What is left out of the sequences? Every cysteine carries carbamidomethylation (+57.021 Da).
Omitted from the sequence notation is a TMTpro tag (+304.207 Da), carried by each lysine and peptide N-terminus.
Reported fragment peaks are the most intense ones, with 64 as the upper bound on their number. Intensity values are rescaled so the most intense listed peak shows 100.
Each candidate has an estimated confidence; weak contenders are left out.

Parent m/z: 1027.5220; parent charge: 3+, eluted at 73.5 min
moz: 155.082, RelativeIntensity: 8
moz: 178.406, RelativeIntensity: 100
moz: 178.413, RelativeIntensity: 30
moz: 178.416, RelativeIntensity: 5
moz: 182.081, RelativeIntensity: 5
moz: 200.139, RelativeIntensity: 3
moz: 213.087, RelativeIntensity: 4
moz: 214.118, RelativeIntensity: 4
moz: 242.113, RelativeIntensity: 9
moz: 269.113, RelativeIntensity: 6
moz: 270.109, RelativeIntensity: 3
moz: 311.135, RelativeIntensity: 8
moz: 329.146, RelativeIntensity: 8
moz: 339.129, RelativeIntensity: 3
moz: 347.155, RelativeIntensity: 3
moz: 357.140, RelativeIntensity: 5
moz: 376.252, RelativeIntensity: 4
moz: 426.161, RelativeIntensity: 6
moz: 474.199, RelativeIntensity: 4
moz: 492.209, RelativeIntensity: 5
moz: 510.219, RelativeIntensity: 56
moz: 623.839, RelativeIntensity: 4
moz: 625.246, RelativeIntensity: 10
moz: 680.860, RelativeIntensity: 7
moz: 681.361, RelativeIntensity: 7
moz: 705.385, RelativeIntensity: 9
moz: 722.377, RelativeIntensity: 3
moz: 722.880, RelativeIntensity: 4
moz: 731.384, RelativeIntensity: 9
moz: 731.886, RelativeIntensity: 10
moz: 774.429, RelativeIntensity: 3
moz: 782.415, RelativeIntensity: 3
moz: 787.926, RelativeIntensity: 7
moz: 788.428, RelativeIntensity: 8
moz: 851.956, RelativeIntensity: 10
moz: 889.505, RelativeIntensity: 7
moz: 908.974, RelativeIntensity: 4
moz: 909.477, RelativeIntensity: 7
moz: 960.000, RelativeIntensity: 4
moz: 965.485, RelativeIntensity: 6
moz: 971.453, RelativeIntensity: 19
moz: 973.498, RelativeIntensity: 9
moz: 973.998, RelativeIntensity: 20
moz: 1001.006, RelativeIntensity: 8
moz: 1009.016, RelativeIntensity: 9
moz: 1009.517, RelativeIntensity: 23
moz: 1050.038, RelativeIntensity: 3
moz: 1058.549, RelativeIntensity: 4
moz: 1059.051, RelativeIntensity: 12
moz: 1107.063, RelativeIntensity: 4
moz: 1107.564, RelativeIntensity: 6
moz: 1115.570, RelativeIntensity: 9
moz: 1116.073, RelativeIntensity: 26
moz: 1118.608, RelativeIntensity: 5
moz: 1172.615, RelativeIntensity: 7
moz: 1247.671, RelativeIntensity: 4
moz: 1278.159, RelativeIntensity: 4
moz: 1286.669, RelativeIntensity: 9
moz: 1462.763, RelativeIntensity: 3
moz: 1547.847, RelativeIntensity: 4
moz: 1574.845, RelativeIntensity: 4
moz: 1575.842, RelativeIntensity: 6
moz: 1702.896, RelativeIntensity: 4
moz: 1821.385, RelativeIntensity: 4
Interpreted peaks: 182.081 [y1]; 269.113 [y2]; 510.219 [y5]; 625.246 [y6]; 705.385 [b3]; 889.505 [b5]; 1118.608 [b7]; 623.839 [b8^2]; 680.860 [b9^2]; 731.384 [b10^2]; 1574.845 [b11]; 787.926 [b11^2]; 1702.896 [b12]; 851.956 [b12^2]; 908.974 [b13^2]; 973.498 [b14^2]; 1009.016 [b15^2]; 1058.549 [b16^2]; 1115.570 [b17^2]; 492.209 [y5-H2O]; 722.377 [b10-H2O^2]; 1050.038 [b16-NH3^2]; 1107.063 [b17-NH3^2]; 242.113 [internal PGS]; 270.109 [internal DPG]; 329.146 [internal PGSS]; 357.140 [internal DPGS]; 681.361 [b9^2 isotope]; 722.880 [b10-H2O^2 isotope]; 731.886 [b10^2 isotope]; 788.428 [b11^2 isotope]; 909.477 [b13^2 isotope]; 973.998 [b14^2 isotope]; 1107.564 [b17-NH3^2 isotope]; 1575.842 [b11 isotope]
Candidates, best first:
- REDAITQQNTIQNEAVNLLDPGSSY: high, 99%
Mods: only the fixed ones | Theoretical neutral mass: 3079.5383 Da | Backbone bonds with an ion: 17 of 24 | Species: Homo sapiens | Measured neutral mass: 3079.544 Da | Order not shown by the fragments: R1-D3, A4-I5, T6-Q7, P21-S23

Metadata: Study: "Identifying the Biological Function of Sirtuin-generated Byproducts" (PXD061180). Species: Homo sapiens. Experimental condition: strain: HCT116; material: cell lysate; extract: soluble fraction after 48-58 °C heat gradient; multiplexed treatments: water control, O-acetyl-ADP-ribose, ADP-ribose, nicotinamide, NAD, AMP (1 mM each). For digestion, trypsin was used. Spectra were acquired by HCD fragmentation; the instrument was Orbitrap Fusion Lumos.